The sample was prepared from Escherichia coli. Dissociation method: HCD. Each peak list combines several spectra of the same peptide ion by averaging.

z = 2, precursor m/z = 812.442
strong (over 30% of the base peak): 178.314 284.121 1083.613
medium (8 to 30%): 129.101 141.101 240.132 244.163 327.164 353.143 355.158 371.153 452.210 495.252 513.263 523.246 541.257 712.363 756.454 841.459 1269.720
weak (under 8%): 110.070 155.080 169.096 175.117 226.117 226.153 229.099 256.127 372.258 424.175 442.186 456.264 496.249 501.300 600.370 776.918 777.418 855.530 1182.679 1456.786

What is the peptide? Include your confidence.
APGESVPMVGVVEKPK, confident

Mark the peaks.
129.101: y1-H2O
141.101: a2
155.080: PG internal
169.096: b2
226.117: b3
226.153: y2-H2O
229.099: PM internal
244.163: y2
284.121: PGE internal
327.164: a4
355.158: b4
371.153: PGES internal
372.258: y3
424.175: b5-H2O
442.186: b5
501.300: y4
513.263: a6
523.246: b6-H2O
541.257: b6
600.370: y5
756.454: y7
776.918: y15(2+)
777.418: y15(2+) isotope
855.530: y8
1083.613: y10
1182.679: y11
1269.720: y12

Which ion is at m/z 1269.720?
m/z 1269.720 is assigned as y12, that is, the last 12 residues (SVPMVGVVEKPK), charge 1+.

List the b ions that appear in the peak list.
b2, b3, b4, b5 and b6.